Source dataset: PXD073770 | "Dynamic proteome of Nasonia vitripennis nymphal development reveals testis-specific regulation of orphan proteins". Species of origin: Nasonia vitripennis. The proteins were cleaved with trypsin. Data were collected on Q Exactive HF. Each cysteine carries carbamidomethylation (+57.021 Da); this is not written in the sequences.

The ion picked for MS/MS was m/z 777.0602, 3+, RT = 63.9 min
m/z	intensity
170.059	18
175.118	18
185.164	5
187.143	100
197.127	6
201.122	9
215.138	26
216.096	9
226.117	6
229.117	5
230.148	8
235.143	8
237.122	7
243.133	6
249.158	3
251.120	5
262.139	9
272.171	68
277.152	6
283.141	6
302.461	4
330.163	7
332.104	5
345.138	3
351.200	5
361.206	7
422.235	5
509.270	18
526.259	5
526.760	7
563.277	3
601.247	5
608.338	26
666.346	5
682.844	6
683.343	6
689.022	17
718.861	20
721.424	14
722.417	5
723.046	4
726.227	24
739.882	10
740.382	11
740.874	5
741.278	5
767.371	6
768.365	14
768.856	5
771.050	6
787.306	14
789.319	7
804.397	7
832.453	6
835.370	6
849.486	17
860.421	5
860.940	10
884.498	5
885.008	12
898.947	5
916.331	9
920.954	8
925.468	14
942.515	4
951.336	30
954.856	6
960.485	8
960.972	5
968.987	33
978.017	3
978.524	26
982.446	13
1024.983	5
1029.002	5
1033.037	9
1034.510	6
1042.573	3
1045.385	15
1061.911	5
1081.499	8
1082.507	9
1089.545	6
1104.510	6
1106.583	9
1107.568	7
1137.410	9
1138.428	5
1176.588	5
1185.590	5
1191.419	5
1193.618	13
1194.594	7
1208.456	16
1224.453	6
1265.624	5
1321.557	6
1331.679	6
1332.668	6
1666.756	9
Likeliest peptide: YTKSELEFPGVRFEGVEVDK
Posterior probability: 0.90
Close rivals: none found
Mods: none; Matched intensity: 16%; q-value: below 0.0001; Neutral mass: 2328.159 Da
Explained peaks: 262.139 y2 | 361.206 y3 | 1331.679 y12 | 666.346 y12++ | 739.882 y13++ | 804.397 y14++ | 860.940 y15++ | 925.468 y16++ | 968.987 y17++ | 1033.037 y18++ | 689.022 y18+++ | 1034.510 b18++ | 960.485 y17-NH3++ | 237.122 a2 | 771.050 precursor-H2O+++ | 740.382 y13++ 13C
Probable co-eluting peptide: DDENHDPQWSQEQIVSAGFK [z=3] - 351.200 y3 | 422.235 y4 | 509.270 y5 | 608.338 y6 | 721.424 y7 | 726.227 b6 | 951.336 b8 | 978.524 y9 | 1106.583 y10 | 1137.410 b9 | 1224.453 b10